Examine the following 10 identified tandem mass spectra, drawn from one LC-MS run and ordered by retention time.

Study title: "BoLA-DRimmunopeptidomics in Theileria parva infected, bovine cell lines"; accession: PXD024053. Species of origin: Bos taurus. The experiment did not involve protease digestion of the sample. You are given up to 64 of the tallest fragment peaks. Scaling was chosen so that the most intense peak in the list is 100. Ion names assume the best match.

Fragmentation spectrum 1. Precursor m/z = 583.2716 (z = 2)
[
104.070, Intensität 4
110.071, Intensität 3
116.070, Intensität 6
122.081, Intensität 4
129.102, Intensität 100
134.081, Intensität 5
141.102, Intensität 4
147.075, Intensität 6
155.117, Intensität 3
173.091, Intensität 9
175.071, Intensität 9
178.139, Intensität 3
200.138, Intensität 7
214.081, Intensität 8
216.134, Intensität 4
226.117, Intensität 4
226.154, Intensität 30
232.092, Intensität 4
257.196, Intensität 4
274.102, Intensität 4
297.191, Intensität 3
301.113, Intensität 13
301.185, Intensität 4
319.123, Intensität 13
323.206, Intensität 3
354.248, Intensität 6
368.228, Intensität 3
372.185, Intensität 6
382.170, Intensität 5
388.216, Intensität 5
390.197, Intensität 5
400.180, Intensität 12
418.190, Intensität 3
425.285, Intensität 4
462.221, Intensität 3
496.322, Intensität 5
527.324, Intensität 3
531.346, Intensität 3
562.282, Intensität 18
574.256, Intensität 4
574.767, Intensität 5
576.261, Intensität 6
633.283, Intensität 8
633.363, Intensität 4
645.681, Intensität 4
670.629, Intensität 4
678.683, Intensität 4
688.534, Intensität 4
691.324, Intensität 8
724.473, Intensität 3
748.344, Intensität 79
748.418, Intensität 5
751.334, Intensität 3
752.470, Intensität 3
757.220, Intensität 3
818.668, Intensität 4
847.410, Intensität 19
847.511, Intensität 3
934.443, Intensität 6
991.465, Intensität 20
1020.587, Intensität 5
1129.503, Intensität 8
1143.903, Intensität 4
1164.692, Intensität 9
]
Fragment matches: y1+ (116.070), a2+ (147.075), y2+ (173.091), b2+ (175.071), b3-H2O+ (214.081), SK internal (216.134), b3+ (232.092), GES internal (274.102), b4-H2O+ (301.113), y3+ (301.185), b4+ (319.123), y4+ (388.216), a5+ (390.197), b5-H2O+ (400.180), b5+ (418.190), y6+ (562.282), parent-H2O++ (574.256), y7+ (691.324), y8+ (748.344), y9+ (847.410), y10+ (934.443), y11+ (991.465)
Proposed peptides:
1) SSGSVGESSSKGP	very strong, 99%
Molecular formula: C45H76N14O22
Calculated mass: 1164.5259 Da
Protein match: Keratin, type I cytoskeletal 10 (KRT10, P13645)
Measured neutral mass: 1164.529 Da
Order not fixed by the main ion series: none

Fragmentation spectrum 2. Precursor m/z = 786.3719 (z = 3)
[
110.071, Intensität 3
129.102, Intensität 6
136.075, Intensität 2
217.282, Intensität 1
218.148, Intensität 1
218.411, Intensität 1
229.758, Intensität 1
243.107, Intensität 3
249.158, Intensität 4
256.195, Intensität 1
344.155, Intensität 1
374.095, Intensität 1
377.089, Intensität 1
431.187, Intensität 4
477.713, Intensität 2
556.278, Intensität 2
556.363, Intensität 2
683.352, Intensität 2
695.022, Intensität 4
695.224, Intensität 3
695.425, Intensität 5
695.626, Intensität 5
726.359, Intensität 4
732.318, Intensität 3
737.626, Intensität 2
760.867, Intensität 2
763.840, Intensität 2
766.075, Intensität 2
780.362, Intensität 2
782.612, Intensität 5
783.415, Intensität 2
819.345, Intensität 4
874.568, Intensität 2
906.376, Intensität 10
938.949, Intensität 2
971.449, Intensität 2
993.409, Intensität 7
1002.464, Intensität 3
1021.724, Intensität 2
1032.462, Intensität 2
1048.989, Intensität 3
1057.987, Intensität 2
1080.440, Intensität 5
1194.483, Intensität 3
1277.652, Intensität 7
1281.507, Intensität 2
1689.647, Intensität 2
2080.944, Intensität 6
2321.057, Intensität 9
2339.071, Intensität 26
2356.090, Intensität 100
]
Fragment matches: H immonium (110.071), Y immonium (136.075), y2+ (243.107), a2+ (249.158), y3+ (344.155), y4+ (431.187), b13++ (726.359), y7+ (732.318), b14-H2O++ (760.867), parent-H2O+++ (780.362), y8+ (819.345), y9+ (906.376), y10+ (993.409), y20-NH3++ (1032.462), b20-H2O++ (1048.989), b20++ (1057.987), y11+ (1080.440), y12+ (1194.483), b11+ (1277.652), y13+ (1281.507), y20+ (2080.944)
Proposed peptides:
1) YIKRAQTTNSNSSSSSDVSTHS	very strong, 99%
Molecular formula: C94H153N31O40
Calculated mass: 2356.0891 Da
Protein match: CLIP-associating protein 1 (CLASP1, G3N2Y5)
Measured neutral mass: 2356.094 Da
Order not fixed by the main ion series: Y1-I2, K3-N9, S16-V18, H21-S22

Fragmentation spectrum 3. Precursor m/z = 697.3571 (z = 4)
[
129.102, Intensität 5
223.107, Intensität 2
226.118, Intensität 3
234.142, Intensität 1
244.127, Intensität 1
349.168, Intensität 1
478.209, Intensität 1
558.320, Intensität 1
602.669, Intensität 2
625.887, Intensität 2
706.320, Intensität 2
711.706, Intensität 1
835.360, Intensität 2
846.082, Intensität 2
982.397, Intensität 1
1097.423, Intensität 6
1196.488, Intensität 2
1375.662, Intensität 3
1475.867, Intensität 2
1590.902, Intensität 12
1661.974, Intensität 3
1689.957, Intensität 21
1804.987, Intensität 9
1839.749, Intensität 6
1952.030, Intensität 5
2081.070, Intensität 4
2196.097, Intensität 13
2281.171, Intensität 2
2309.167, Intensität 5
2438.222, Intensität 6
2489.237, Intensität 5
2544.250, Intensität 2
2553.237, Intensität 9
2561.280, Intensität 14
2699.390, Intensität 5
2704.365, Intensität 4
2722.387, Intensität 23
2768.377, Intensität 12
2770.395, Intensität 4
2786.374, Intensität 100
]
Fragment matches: b2+ (226.118), y2+ (234.142), DK internal (244.127), y3+ (349.168), y4+ (478.209), b11++ (625.887), y6+ (706.320), y7+ (835.360), y8+ (982.397), y9+ (1097.423), y10+ (1196.488), b13+ (1475.867), b14+ (1590.902), a15+ (1661.974), b15+ (1689.957), b16+ (1804.987), b17+ (1952.030), b18+ (2081.070), b19+ (2196.097), a20+ (2281.171), b20+ (2309.167), b21+ (2438.222), b22-CH4SO+ (2489.237), y22-NH3+ (2544.250), b22+ (2553.237), y22+ (2561.280), parent+ (2786.374)
Proposed peptides:
1) PQPRSKKKTKAPQDVDM(+15.99)EDLEDKS	very strong, 99%
Molecular formula: C116H196N34O43S
Calculated mass: 2785.3916 Da
Measured neutral mass: 2785.399 Da
Order not fixed by the main ion series: P1-Q2, P3-A11, P12-Q13, K23-S24

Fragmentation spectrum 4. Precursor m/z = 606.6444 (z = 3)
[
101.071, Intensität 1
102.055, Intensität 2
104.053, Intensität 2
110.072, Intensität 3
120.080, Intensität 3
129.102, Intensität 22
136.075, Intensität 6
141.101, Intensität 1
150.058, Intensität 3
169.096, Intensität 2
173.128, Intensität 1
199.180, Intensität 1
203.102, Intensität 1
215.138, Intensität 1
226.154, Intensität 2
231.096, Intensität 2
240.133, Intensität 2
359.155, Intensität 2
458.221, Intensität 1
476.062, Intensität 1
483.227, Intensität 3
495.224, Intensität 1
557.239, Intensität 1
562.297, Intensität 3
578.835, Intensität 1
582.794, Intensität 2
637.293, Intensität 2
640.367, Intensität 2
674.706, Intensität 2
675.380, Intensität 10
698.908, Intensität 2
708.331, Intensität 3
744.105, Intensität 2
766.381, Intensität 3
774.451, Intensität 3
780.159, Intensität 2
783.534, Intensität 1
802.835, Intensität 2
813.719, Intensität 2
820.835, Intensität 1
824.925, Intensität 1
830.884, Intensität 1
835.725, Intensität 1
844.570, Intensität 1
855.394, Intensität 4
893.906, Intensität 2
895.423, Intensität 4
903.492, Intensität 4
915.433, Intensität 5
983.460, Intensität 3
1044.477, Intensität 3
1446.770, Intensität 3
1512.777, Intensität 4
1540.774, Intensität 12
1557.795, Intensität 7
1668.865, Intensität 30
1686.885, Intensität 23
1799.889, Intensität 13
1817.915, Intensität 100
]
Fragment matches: E immonium (102.055), M immonium (104.053), Y immonium (136.075), y1+ (150.058), y8++ (458.221), b4+ (562.297), b5+ (675.380), b6+ (774.451), b7+ (903.492), y8+ (915.433), y9+ (1044.477), a13+ (1512.777), b13+ (1540.774), b14+ (1668.865), parent+ (1817.915)
Proposed peptides:
1) IREYIVEYSRSGSKM	strong, 90%
Molecular formula: C79H128N22O25S
Calculated mass: 1816.9142 Da
Protein match: Sortilin-related receptor (SORL1, A0AAA9TD06)
Measured neutral mass: 1816.911 Da
Order not fixed by the main ion series: I1-Y4, Y8-S13

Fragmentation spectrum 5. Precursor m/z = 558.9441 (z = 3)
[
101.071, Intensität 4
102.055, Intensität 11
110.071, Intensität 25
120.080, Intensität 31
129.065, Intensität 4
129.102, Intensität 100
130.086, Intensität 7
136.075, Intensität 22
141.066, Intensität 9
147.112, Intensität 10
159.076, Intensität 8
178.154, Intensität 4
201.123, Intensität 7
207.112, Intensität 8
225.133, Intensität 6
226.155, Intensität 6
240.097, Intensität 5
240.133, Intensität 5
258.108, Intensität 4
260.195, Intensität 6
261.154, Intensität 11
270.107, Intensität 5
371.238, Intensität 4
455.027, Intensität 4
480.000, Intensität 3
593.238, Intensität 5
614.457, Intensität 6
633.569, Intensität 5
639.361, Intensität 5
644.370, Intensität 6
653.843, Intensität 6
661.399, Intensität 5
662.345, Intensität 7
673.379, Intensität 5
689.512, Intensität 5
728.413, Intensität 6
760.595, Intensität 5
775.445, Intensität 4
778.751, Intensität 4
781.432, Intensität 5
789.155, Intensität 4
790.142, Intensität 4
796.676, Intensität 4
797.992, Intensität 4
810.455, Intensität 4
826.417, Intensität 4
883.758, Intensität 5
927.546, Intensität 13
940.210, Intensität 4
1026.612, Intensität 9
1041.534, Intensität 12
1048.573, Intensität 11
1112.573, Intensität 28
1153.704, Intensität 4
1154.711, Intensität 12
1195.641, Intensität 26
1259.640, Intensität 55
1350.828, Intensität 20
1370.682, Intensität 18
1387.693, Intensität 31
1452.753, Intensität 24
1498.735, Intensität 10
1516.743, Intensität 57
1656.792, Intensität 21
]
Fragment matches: Q immonium (101.071), E immonium (102.055), F immonium (120.080), y1-H2O+ (129.102), y1-NH3+ (130.086), Y immonium (136.075), b2-H2O+ (141.066), y1+ (147.112), b2+ (159.076), EQ-H2O internal (240.097), EQ internal (258.108), y2+ (260.195), b3-H2O+ (270.107), y8+ (1041.534), y9-CH4SO+ (1048.573), y9+ (1112.573), y10-CH4SO+ (1195.641), y10+ (1259.640), y11-NH3+ (1370.682), y11+ (1387.693), y12-H2O+ (1498.735), y12+ (1516.743)
Proposed peptides:
1) GTEQFASM(+15.99)RDLYIK	very strong, 99%
Molecular formula: C73H115N19O24S
Calculated mass: 1673.8083 Da
Measured neutral mass: 1673.810 Da
Order not fixed by the main ion series: G1-T2, S7-Y12

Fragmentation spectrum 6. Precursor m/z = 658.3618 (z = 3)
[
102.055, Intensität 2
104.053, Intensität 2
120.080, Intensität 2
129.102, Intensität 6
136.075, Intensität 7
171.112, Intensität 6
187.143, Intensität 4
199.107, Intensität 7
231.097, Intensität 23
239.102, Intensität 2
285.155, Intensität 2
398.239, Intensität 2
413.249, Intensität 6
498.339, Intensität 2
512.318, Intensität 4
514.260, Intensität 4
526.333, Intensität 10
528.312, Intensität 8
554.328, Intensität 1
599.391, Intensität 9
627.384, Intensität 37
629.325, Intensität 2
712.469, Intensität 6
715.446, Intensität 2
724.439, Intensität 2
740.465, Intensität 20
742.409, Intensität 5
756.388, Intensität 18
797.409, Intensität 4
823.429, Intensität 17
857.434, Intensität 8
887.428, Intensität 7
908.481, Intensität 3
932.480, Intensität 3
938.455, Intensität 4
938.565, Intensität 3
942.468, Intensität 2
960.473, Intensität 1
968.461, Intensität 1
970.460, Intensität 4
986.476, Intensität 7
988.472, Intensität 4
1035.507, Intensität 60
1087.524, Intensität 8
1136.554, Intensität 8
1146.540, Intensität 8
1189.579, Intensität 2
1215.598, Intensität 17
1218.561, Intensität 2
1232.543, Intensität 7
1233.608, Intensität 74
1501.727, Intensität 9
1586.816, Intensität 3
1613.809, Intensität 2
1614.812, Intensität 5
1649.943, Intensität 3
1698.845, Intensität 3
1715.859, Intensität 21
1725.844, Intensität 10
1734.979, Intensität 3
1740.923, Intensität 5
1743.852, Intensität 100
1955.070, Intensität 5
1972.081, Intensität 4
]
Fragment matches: Y immonium (136.075), PT-CO internal (171.112), a2+ (187.143), PT internal (199.107), y2+ (239.102), GQV internal (285.155), GQVI internal (398.239), KGQV internal (413.249), b5+ (528.312), b6+ (627.384), a7+ (712.469), b7+ (740.465), y7+ (823.429), y8+ (938.455), b9+ (938.565), y9+ (1035.507), y10+ (1136.554), y11-H2O+ (1215.598), y11+ (1233.608), y15-NH3+ (1613.809), y15-NH3+ isotope (1614.812), b16+ (1734.979), y16-H2O+ (1740.923)
Proposed peptides:
1) TIKGQVIPTPDIRIDSYG	strong, 90%
Molecular formula: C88H145N23O28
Calculated mass: 1972.0629 Da
Protein match: Sortilin-related receptor (SORL1, A0AAA9TD06)
Measured neutral mass: 1972.064 Da
Order not fixed by the main ion series: T1-Q5, I12-S16, Y17-G18

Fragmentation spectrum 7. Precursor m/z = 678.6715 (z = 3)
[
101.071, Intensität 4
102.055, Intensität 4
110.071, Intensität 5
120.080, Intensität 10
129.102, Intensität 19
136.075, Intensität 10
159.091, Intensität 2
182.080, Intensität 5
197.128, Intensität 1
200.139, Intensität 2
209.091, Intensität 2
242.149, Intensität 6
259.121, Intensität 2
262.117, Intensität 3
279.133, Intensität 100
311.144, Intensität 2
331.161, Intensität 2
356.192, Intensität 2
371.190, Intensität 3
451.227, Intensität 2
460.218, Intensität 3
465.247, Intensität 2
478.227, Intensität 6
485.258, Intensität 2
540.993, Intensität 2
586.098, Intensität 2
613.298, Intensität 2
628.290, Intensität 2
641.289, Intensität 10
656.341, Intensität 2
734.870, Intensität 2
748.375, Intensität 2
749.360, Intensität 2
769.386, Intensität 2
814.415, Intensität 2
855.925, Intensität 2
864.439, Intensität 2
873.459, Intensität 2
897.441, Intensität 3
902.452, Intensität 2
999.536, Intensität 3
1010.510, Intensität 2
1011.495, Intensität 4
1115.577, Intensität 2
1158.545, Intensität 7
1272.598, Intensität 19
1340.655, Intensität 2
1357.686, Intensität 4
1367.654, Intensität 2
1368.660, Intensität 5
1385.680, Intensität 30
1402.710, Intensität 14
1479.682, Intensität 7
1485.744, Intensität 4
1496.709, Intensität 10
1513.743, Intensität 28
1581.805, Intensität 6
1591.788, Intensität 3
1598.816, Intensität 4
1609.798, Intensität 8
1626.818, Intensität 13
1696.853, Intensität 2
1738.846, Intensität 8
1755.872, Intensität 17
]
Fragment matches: Q immonium (101.071), E immonium (102.055), F immonium (120.080), Y immonium (136.075), y1+ (182.080), LQ internal (242.149), NF internal (262.117), y2+ (279.133), b3+ (331.161), NLQ internal (356.192), QLE internal (371.190), b4-H2O+ (460.218), b4+ (478.227), a5+ (613.298), b10-NH3++ (628.290), b5+ (641.289), b12-H2O++ (748.375), b6+ (769.386), b7+ (897.441), b8+ (1011.495), b9+ (1158.545), b10+ (1272.598), a11+ (1357.686), b11-H2O+ (1367.654), b11-NH3+ (1368.660), b11+ (1385.680), a12+ (1485.744), b12-NH3+ (1496.709), b12+ (1513.743), b13-NH3+ (1609.798), b13+ (1626.818), b14-NH3+ (1738.846), b14+ (1755.872)
Proposed peptides:
1) SDKFYKQNFNLQLEPY	very strong, 99%
Molecular formula: C95H136N22O28
Calculated mass: 2032.9894 Da
Protein match: Apolipoprotein B (APOB, E1BNR0)
Measured neutral mass: 2032.993 Da
Order not fixed by the main ion series: S1-K3

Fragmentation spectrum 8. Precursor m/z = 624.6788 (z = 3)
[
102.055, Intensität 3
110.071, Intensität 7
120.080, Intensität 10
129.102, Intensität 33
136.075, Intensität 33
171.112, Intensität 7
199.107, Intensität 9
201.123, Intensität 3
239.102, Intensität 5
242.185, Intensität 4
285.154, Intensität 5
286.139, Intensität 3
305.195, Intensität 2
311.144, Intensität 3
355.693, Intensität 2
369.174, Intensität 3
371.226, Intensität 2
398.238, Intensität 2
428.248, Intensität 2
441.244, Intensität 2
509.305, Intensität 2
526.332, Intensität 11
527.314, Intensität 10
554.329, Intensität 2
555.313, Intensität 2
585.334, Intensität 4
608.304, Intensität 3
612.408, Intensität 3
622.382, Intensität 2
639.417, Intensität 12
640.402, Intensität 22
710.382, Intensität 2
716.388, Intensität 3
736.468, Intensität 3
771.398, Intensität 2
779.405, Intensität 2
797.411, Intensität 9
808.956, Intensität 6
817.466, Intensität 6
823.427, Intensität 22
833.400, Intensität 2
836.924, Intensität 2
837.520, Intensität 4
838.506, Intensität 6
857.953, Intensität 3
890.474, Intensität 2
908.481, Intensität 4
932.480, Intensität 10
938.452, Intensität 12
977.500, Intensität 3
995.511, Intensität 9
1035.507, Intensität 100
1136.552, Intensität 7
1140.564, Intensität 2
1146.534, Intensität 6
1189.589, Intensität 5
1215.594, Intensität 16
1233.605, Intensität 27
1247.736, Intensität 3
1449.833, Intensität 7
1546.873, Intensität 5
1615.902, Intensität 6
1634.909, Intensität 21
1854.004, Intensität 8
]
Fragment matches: Y immonium (136.075), PT-CO internal (171.112), PT internal (199.107), y2+ (239.102), b2+ (242.185), GQV internal (285.154), GQVI internal (398.238), b5-NH3+ (509.305), b5+ (526.332), y11-H2O++ (608.304), b6+ (639.417), PDIRID internal (710.382), b7+ (736.468), b15-NH3++ (808.956), b15++ (817.466), y7+ (823.427), b8+ (837.520), b16-NH3++ (890.474), y8+ (938.452), y9+ (1035.507), y10+ (1136.552), y11-H2O+ (1215.594), y11+ (1233.605), b15-H2O+ (1615.902)
Proposed peptides:
1) IKGQVIPTPDIRIDSYG	very strong, 99%
Molecular formula: C84H138N22O26
Calculated mass: 1871.0153 Da
Protein match: Sortilin-related receptor (SORL1, A0AAA9TD06)
Measured neutral mass: 1871.015 Da
Order not fixed by the main ion series: I1-K2, G3-V5, I11-S15, Y16-G17

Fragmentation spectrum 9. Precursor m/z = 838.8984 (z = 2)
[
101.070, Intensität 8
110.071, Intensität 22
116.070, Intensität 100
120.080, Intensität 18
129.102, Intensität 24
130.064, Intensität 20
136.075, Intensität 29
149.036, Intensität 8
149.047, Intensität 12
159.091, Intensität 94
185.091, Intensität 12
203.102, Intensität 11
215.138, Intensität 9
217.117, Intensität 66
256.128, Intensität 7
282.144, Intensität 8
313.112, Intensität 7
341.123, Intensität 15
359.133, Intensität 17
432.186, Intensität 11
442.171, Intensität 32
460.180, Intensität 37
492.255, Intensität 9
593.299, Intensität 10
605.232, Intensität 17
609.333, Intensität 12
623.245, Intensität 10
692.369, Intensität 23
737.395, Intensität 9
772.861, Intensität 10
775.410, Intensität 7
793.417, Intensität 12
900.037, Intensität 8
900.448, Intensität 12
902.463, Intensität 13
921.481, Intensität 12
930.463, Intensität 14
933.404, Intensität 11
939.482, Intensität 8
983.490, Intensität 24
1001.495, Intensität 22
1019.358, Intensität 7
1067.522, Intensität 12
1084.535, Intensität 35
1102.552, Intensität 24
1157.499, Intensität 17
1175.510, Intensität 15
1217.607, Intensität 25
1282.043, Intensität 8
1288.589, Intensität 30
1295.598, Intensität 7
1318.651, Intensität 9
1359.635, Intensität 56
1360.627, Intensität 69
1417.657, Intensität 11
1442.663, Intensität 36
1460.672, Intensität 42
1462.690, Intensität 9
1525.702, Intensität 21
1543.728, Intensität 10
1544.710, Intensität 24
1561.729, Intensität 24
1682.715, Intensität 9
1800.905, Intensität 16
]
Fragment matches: Q immonium (101.070), H immonium (110.071), y1+ (116.070), Y immonium (136.075), W immonium (159.091), TT-H2O internal (185.091), TT internal (203.102), y2+ (217.117), b3-H2O+ (341.123), b3+ (359.133), a4+ (432.186), b4-H2O+ (442.171), b4+ (460.180), b5-H2O+ (605.232), b5+ (623.245), b14-NH3++ (772.861), b8-H2O+ (933.404), b10-H2O+ (1157.499), b10+ (1175.510), y11+ (1217.607), b11+ (1288.589), y12+ (1318.651), b12+ (1359.635), b13-H2O+ (1442.663), b13+ (1460.672), b14-H2O+ (1543.728), b14-NH3+ (1544.710), b14+ (1561.729)
Proposed peptides:
1) GDWTYQTVSHLATTP	very strong, 99%
Molecular formula: C75H109N19O25
Calculated mass: 1675.7842 Da
Measured neutral mass: 1675.782 Da
Order not fixed by the main ion series: G1-W3, Q6-H10

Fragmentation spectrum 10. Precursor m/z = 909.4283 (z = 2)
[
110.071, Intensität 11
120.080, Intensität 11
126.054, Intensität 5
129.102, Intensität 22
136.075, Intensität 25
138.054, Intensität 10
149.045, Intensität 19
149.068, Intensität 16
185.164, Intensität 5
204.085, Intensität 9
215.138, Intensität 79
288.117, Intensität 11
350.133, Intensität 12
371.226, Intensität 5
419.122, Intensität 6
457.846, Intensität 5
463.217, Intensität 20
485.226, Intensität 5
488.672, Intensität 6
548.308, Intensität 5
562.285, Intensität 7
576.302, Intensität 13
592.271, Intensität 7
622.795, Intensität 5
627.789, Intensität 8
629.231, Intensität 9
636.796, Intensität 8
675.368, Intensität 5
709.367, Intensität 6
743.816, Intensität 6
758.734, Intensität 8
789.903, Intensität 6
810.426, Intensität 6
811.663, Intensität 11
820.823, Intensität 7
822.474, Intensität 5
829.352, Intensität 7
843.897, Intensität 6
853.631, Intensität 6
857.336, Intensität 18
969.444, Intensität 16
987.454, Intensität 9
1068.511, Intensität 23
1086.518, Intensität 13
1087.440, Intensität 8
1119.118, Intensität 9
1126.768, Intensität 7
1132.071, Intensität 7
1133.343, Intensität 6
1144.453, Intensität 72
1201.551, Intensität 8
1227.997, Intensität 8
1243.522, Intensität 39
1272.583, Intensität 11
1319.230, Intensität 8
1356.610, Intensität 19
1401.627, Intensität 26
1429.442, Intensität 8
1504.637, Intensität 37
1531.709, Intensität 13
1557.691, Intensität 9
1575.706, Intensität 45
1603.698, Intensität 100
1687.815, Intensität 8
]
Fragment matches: y2+ (215.138), DAEC internal (419.122), b9-H2O++ (485.226), b11-H2O++ (592.271), b12-H2O++ (627.789), b12++ (636.796), b7-H2O+ (709.367), b14-H2O++ (743.816), b9-H2O+ (969.444), b9+ (987.454), b10-H2O+ (1068.511), b10+ (1086.518), b11+ (1201.551), b12+ (1272.583), b13+ (1401.627), b14+ (1504.637), a15+ (1575.706), b15+ (1603.698)
Proposed peptides:
1) EPGSRVTMEVDAECVPV	strong, 90%
Molecular formula: C75H124N20O28S2
Calculated mass: 1816.8335 Da
Protein match: Galectin-3-binding protein (LGALS3BP, A7E3W2)
Measured neutral mass: 1816.842 Da
Order not fixed by the main ion series: E1-E9, P16-V17